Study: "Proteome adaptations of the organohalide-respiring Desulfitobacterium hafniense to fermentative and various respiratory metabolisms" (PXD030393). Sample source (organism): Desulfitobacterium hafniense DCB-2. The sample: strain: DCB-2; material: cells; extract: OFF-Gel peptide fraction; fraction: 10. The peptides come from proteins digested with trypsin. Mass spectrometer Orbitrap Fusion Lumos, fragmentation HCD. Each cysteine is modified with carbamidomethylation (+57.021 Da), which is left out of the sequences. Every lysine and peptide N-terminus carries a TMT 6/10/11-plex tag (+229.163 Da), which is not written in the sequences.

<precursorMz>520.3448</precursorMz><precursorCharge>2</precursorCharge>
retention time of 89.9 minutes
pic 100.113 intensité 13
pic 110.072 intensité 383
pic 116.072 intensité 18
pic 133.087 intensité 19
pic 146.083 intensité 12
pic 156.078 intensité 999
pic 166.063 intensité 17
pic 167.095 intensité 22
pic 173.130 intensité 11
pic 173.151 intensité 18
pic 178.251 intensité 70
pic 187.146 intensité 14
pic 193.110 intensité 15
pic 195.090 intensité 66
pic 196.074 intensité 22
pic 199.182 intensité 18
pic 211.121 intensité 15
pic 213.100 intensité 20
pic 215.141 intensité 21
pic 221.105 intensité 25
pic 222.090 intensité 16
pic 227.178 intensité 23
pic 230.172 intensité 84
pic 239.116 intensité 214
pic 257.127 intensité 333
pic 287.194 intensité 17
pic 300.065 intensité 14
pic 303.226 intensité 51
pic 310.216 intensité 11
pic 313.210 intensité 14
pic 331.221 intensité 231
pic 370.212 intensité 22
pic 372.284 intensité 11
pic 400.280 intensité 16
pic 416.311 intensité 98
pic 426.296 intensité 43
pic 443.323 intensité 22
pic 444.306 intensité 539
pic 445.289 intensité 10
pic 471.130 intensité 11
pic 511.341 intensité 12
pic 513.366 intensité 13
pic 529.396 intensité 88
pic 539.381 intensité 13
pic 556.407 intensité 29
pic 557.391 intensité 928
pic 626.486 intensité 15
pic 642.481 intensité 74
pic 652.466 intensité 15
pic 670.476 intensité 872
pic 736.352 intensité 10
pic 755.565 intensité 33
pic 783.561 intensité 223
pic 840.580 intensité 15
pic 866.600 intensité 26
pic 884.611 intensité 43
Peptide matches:
1. TIILITH 30%
2. TILIITH 30%
3. TIIIITH 30%
These differ only by I and L, which have the same mass.
Peaks accounted for, taking the likeliest candidate: [(156.078, "y1"), (257.127, "y2"), (370.212, "y3"), (331.221, "b1"), (444.306, "b2"), (557.391, "b3"), (670.476, "b4"), (783.561, "b5"), (884.611, "b6"), (239.116, "y2-H2O"), (426.296, "b2-H2O"), (539.381, "b3-H2O"), (652.466, "b4-H2O"), (866.600, "b6-H2O"), (303.226, "a1"), (416.311, "a2"), (529.396, "a3"), (642.481, "a4"), (755.565, "a5"), (511.341, "p-H2O^2"), (187.146, "IT-CO internal"), (199.182, "II-CO internal"), (215.141, "IT internal"), (227.178, "II internal"), (110.072, "imm(H)"), (230.172, "whole tag")]